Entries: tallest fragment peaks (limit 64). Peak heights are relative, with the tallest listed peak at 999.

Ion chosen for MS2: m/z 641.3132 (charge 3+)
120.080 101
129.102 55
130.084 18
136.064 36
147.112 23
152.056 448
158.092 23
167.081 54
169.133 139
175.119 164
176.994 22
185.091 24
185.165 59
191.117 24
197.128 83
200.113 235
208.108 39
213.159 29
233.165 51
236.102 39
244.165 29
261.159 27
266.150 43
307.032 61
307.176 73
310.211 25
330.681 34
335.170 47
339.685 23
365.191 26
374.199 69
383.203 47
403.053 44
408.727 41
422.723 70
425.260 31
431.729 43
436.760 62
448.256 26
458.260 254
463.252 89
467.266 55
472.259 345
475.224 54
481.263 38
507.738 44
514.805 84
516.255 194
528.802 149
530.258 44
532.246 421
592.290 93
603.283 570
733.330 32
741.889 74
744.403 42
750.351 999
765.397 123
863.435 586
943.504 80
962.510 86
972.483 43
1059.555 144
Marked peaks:
immonium F 120.080
y1-NH3+ 158.092
y1+ 175.119
internal LF-CO 233.165
internal LF 261.159
y4+ 472.259
b8++ 530.258
y5+ 603.283
y6-NH3+ 733.330
y6+ 750.351
y7+ 863.435
Candidate: QIEEM(ox)QRQLFMEPAR (0.85)
Chemical formula: C81H132N24O26S2
Theoretical neutral mass: 1920.9186 Da
Explained intensity: 41%
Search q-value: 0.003
From protein: Isoform 2 of Exostosin-2 (EXT2, Q93063-2)
Neutral mass: 1920.918 Da
Order not shown by the fragments: Q1-Q8, E12-A14

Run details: The sample originates from Homo sapiens. The protease here was trypsin. Mass spectrometer: Q Exactive Plus.